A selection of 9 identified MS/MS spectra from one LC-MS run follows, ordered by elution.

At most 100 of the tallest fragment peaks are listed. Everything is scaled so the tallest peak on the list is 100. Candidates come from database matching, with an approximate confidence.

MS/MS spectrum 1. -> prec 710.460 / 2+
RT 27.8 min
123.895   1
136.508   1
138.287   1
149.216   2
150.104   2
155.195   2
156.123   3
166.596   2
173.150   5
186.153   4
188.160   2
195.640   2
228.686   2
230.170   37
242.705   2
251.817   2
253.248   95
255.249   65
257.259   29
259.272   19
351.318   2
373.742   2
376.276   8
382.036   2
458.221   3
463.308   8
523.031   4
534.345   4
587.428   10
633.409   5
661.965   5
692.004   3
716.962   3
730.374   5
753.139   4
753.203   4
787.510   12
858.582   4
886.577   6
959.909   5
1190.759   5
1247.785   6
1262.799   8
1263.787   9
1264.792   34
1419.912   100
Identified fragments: 230.170 -> tag ion, 376.276 -> y1, 463.308 -> y2, 534.345 -> y3, 587.428 -> b1, 633.409 -> y4, 787.510 -> b3, 858.582 -> a4, 886.577 -> b4, 1419.912 -> parent
Peptide candidates:
- (tmt)-K(tmt)AEVASK(tmt), probability 90%
Theoretical neutral mass: 1418.9065 Da
Observed mass: 1418.905 Da

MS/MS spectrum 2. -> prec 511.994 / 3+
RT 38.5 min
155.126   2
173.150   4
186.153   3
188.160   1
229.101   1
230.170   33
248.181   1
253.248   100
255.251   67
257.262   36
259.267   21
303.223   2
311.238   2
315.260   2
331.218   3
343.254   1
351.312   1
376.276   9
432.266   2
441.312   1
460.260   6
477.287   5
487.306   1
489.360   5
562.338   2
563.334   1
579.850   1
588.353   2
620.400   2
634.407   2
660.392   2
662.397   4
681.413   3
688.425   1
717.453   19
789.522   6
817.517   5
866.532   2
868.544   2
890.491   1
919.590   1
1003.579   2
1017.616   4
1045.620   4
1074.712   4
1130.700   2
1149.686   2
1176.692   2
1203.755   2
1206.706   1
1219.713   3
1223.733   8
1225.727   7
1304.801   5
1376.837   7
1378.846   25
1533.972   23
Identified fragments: 230.170 -> tag ion, 303.223 -> a1, 331.218 -> b1, 376.276 -> y1, 432.266 -> a2, 460.260 -> b2, 489.360 -> y2, 579.850 -> b6++, 620.400 -> y3, 717.453 -> y4, 789.522 -> a3, 817.517 -> b3, 1017.616 -> a5, 1045.620 -> b5, 1074.712 -> y5, 1203.755 -> y6, 1533.972 -> parent
Peptide candidates:
- (tmt)-TEK(tmt)PMLK(tmt), probability 90%
Theoretical neutral mass: 1532.9569 Da
Observed mass: 1532.960 Da

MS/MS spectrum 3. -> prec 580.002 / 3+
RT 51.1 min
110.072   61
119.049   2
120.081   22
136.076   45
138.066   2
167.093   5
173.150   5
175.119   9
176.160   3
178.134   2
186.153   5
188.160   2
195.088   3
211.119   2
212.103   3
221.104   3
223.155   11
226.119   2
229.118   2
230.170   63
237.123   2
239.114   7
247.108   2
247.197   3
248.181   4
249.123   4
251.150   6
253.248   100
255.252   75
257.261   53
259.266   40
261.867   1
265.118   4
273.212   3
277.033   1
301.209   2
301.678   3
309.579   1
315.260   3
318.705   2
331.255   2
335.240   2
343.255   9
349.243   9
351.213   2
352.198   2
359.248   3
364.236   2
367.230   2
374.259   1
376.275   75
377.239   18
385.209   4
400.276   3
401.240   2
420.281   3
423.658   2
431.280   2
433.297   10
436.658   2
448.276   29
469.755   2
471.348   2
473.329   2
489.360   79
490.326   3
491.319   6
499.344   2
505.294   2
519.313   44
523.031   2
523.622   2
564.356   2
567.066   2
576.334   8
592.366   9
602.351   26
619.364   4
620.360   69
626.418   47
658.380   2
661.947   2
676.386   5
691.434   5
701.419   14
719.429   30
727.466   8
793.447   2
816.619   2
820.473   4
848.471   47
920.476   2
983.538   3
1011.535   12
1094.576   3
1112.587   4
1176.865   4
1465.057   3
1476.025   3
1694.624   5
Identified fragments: 110.072 -> immonium H, 120.081 -> immonium F, 136.076 -> immonium Y, 211.119 -> int(TH-CO), 221.104 -> int(TH-H2O), 223.155 -> int(HL-CO), 229.118 -> int(VE), 230.170 -> tag ion, 237.123 -> int(YT-CO), 239.114 -> int(TH), 247.108 -> int(YT-H2O), 251.150 -> int(HL), 265.118 -> int(YT), 349.243 -> a1, 352.198 -> int(THL), 359.248 -> y1-NH3, 364.236 -> y4++, 376.275 -> y1, 377.239 -> b1, 420.281 -> a2, 448.276 -> b2, 471.348 -> y2-H2O, 489.360 -> y2, 491.319 -> a3, 519.313 -> b3, 592.366 -> a4, 602.351 -> b4-H2O, 620.360 -> b4, 626.418 -> y3, 691.434 -> a5, 701.419 -> b5-H2O, 719.429 -> b5, 727.466 -> y4, 820.473 -> a6, 848.471 -> b6, 983.538 -> a7, 1011.535 -> b7, 1094.576 -> b8-H2O, 1112.587 -> b8
Peptide candidates:
- (tmt)-FAATVEYTHLK(tmt), probability 99%
Theoretical neutral mass: 1736.9867 Da
Observed mass: 1736.984 Da

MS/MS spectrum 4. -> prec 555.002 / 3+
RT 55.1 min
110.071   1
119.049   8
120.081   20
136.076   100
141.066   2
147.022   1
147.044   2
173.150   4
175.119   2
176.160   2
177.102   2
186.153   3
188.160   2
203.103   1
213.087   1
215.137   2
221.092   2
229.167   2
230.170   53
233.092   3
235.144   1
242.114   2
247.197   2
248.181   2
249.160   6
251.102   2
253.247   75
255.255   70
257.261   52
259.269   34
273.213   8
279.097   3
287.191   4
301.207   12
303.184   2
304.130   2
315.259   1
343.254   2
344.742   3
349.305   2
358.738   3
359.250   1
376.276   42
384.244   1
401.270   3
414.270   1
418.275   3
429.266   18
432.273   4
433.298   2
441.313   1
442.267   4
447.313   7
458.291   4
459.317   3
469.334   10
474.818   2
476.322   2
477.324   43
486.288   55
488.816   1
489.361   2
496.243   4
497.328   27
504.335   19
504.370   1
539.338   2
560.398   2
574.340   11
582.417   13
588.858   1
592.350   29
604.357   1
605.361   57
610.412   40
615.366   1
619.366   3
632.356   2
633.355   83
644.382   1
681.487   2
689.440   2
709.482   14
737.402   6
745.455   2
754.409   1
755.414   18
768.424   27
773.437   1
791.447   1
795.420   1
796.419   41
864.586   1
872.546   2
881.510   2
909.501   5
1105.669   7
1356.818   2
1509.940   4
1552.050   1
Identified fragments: 136.076 -> immonium Y, 230.170 -> tag ion, 287.191 -> b1, 359.250 -> y1-NH3, 376.276 -> y1, 384.244 -> b2, 447.313 -> y2, 469.334 -> a3, 497.328 -> b3, 504.335 -> y3, 582.417 -> a4, 610.412 -> b4, 615.366 -> y4-H2O, 681.487 -> a5, 709.482 -> b5, 773.437 -> y6-H2O, 791.447 -> y6, 872.546 -> b6
Peptide candidates:
- (tmt)-GPLIVYGTEGAK(tmt), probability 99%
Theoretical neutral mass: 1661.9758 Da
Observed mass: 1661.984 Da
Probable co-eluting peptide: (tmt)-AQGFYIYDTK(tmt) [z=3] - 429.266 -> b2, 477.324 -> y2, 486.288 -> b3, 592.350 -> y3, 633.355 -> b4, 755.414 -> y4, 796.419 -> b5, 909.501 -> b6

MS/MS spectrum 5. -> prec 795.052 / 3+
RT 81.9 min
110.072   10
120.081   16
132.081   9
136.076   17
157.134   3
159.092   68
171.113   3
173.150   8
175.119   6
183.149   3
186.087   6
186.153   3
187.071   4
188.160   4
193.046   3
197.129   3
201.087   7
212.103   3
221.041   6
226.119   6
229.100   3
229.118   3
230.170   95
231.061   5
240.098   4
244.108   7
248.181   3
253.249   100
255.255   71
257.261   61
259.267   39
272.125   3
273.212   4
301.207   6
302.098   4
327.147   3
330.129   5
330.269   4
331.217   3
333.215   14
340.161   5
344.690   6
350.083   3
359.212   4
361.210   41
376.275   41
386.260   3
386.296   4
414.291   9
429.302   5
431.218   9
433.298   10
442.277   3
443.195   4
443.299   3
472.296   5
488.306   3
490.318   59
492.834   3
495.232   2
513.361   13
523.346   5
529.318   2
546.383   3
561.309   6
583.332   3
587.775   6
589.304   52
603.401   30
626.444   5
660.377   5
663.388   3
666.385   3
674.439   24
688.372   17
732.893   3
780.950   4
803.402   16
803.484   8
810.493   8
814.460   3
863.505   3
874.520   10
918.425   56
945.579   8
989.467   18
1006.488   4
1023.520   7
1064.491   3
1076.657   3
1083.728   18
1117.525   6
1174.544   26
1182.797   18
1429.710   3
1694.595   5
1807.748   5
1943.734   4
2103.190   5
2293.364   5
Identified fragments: 159.092 -> immonium W, 230.170 -> tag ion, 272.125 -> int(AEA), 302.098 -> int(DDA), 330.129 -> int(VDD), 333.215 -> a1, 350.083 -> int(C[+45.9877]AE), 361.210 -> b1, 376.275 -> y1, 443.195 -> int(PMVD), 490.318 -> y2, 561.309 -> a3, 589.304 -> b3, 603.401 -> y3, 660.377 -> a4, 674.439 -> y4, 688.372 -> b4, 803.402 -> b5, 803.484 -> y5, 874.520 -> y6, 918.425 -> b6, 989.467 -> b7, 1006.488 -> y7-NH3, 1023.520 -> y7, 1117.525 -> b8, 1174.544 -> b9
Peptide candidates:
- [+229.1629]-MPMVDDAQGWC[+45.9877]AEAINK[+229.1629], probability 90%
Observed mass: 2382.134 Da

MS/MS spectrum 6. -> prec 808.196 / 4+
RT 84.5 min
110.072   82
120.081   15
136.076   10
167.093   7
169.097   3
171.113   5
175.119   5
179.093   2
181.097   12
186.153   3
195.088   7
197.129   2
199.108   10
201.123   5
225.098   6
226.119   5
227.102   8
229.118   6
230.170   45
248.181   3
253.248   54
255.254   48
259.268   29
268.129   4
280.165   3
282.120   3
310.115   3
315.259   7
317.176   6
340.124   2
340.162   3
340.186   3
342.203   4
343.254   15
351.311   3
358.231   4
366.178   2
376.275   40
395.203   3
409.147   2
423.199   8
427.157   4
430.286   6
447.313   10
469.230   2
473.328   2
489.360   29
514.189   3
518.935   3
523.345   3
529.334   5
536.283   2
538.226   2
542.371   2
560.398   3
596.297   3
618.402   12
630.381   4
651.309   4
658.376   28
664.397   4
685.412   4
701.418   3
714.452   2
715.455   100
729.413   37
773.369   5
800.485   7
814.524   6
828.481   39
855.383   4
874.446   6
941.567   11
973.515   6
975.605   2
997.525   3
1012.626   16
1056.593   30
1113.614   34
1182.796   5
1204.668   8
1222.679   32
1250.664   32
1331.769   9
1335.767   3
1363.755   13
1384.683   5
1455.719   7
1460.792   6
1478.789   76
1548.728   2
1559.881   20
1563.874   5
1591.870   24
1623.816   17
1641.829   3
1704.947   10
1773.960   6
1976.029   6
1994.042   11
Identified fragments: 110.072 -> immonium H, 167.093 -> int(GH-CO), 171.113 -> int(AV), 181.097 -> int(PT-H2O), 195.088 -> int(GH), 197.129 -> int(VP), 199.108 -> int(PT), 201.123 -> int(LS), 225.098 -> int(HS), 227.102 -> int(PE), 229.118 -> int(LD), 230.170 -> tag ion, 310.115 -> int(DGH), 315.259 -> a1, 340.124 -> int(SDH), 340.186 -> int(PEL), 342.203 -> int(IDL), 343.254 -> b1, 358.231 -> y4++, 366.178 -> int(HID), 376.275 -> y1, 423.199 -> int(LDGH), 427.157 -> int(SSDH), 489.360 -> y2, 529.334 -> b2, 618.402 -> y3, 630.381 -> a3, 658.376 -> b3, 701.418 -> a4, 715.455 -> y4, 729.413 -> b4, 800.485 -> a5, 814.524 -> y5, 828.481 -> b5, 941.567 -> b6, 997.525 -> b16++, 1012.626 -> y7, 1056.593 -> b7, 1113.614 -> b8, 1222.679 -> a9, 1250.664 -> b9, 1335.767 -> a10, 1363.755 -> b10, 1478.789 -> b11, 1563.874 -> a12, 1591.870 -> b12, 1704.947 -> b13, 1773.960 -> b14-H2O, 1976.029 -> b16-H2O, 1994.042 -> b16
Peptide candidates:
- (tmt)-LWEAVLDGHIDLLSSDHSPTVPELK(tmt), probability 99%
Theoretical neutral mass: 3228.7436 Da
Observed mass: 3228.755 Da

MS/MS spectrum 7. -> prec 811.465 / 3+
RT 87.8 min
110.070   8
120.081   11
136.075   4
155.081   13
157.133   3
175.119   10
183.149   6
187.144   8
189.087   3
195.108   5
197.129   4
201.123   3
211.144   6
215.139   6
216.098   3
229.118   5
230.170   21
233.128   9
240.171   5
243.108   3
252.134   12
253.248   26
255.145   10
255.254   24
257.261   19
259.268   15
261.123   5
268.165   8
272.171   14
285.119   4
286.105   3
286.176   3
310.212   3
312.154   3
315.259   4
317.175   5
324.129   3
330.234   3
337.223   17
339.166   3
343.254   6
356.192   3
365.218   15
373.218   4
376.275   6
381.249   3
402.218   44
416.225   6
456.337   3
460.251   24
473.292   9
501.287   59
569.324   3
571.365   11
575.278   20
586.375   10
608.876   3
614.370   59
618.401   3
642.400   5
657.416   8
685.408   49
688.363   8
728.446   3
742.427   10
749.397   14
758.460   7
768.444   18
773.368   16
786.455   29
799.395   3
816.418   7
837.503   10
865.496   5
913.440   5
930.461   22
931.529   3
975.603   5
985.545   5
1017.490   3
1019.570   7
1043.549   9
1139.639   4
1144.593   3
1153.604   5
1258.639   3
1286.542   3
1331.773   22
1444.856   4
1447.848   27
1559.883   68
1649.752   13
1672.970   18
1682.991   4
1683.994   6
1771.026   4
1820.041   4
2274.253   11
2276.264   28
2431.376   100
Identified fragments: 175.119 -> y1, 230.170 -> tag ion, 315.259 -> a1, 343.254 -> b1, 456.337 -> b2, 571.365 -> b3, 642.400 -> b4, 728.446 -> b9++, 749.397 -> y7, 985.545 -> b7, 1447.848 -> y11, 1683.994 -> b11, 1771.026 -> b12
Peptide candidates:
- (tmt)-LLDAVEDLK(tmt)LDSLVMGSR, probability 90%
Theoretical neutral mass: 2431.3762 Da
Observed mass: 2431.373 Da

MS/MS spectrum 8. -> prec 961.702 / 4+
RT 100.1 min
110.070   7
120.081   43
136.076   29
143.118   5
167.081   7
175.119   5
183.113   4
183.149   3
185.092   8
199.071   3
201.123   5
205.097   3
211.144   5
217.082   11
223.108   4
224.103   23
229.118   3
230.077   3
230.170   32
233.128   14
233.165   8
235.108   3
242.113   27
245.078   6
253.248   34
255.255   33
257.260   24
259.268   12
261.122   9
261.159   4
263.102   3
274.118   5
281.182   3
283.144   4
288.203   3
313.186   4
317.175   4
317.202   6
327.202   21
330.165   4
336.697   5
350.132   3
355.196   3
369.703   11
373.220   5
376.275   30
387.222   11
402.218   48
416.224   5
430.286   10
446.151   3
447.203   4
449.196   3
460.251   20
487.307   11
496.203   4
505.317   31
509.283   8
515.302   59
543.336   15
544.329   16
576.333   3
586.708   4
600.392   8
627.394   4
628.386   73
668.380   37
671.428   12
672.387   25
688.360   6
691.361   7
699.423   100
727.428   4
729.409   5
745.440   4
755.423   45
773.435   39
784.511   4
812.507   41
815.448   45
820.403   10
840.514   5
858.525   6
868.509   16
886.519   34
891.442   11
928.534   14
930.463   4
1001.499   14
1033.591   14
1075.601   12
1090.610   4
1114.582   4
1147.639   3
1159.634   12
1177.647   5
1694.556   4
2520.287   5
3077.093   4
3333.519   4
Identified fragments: 120.081 -> immonium F, 136.076 -> immonium Y, 230.170 -> tag ion, 317.202 -> b1, 350.132 -> int(SFD), 376.275 -> y1, 430.286 -> b2, 446.151 -> int(DTDN), 487.307 -> y2-H2O, 505.317 -> y2, 544.329 -> b3, 668.380 -> y3, 672.387 -> b4, 745.440 -> a5, 755.423 -> b5-H2O, 773.435 -> b5, 815.448 -> y4, 858.525 -> a6, 868.509 -> b6-H2O, 886.519 -> b6, 928.534 -> y5, 1033.591 -> b7, 1075.601 -> y6, 1090.610 -> b8, 1159.634 -> b9-H2O, 1177.647 -> b9
Peptide candidates:
- [+229.1629]-SLNQTIFGSYGIDC[+45.9877]SFDTDNDEAFIFYEK[+229.1629], probability 90%
Observed mass: 3842.779 Da

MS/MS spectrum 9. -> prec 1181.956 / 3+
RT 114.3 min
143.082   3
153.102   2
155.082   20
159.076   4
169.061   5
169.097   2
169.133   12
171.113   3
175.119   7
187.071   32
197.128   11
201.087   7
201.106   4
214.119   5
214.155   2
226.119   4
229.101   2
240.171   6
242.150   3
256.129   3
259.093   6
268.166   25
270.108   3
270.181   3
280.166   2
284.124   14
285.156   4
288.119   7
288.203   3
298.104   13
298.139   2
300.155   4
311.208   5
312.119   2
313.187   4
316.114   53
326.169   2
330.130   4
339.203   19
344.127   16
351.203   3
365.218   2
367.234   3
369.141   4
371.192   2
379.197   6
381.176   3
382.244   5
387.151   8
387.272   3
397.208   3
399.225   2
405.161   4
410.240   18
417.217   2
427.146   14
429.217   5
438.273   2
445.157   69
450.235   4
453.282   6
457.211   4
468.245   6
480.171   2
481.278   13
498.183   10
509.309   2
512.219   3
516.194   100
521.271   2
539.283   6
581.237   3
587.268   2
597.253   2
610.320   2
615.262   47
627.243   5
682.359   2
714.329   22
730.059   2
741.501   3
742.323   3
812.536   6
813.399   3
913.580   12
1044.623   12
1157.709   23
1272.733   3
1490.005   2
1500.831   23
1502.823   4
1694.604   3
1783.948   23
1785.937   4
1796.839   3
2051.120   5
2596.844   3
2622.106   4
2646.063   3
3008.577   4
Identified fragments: 143.082 -> int(AA), 155.082 -> int(PG), 159.076 -> a2, 169.061 -> b2-H2O, 169.097 -> int(AP), 169.133 -> int(PV-CO), 171.113 -> int(AV), 175.119 -> y1, 187.071 -> b2, 197.128 -> int(PV), 201.087 -> int(EA), 201.106 -> int(PM-CO), 214.119 -> int(AAA), 214.155 -> int(LQ-CO), 226.119 -> int(APG), 229.101 -> int(PM), 242.150 -> int(LQ), 259.093 -> int(EE), 268.166 -> int(PVA), 270.181 -> int(AVV), 284.124 -> int(PGE), 285.156 -> int(AAAA), 288.119 -> a3, 288.203 -> y2, 298.104 -> b3-H2O, 298.139 -> int(AEP), 300.155 -> int(EAV), 312.119 -> int(EEA-H2O), 313.187 -> int(ALQ), 316.114 -> b3, 326.169 -> int(EPV), 330.130 -> int(EEA), 339.203 -> int(PVAA), 344.127 -> int(PMD), 365.218 -> int(PGIP), 381.176 -> int(PGEP), 387.151 -> int(GEEA), 387.272 -> y3, 397.208 -> int(VAEP), 399.225 -> int(EAVV), 410.240 -> int(PVAAA), 417.217 -> int(IMTA), 427.146 -> b4-H2O, 445.157 -> b4, 457.211 -> int(PMDI), 481.278 -> int(PVAAAA), 498.183 -> b5-H2O, 512.219 -> int(PGEPM), 516.194 -> b5, 587.268 -> a6, 597.253 -> b6-H2O, 615.262 -> b6, 627.243 -> int(PGEPMD), 714.329 -> b7, 741.501 -> y6, 812.536 -> y7, 813.399 -> b8, 913.580 -> y8, 1044.623 -> y9, 1157.709 -> y10, 1272.733 -> y11, 1500.831 -> y13, 1783.948 -> y16, 2051.120 -> y19
Peptide candidates:
- (ac)-SGEEAVVVAEPVAAAAPGIPGEPMDIMTALQLVLR, probability 99%
Theoretical neutral mass: 3542.8364 Da
Observed mass: 3542.846 Da

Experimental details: Source organism: Lathyrus oleraceus subsp. oleraceus. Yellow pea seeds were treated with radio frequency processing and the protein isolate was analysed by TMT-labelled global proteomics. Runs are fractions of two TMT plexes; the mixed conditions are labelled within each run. Protein digestion was performed with trypsin. Instrument used: Q Exactive.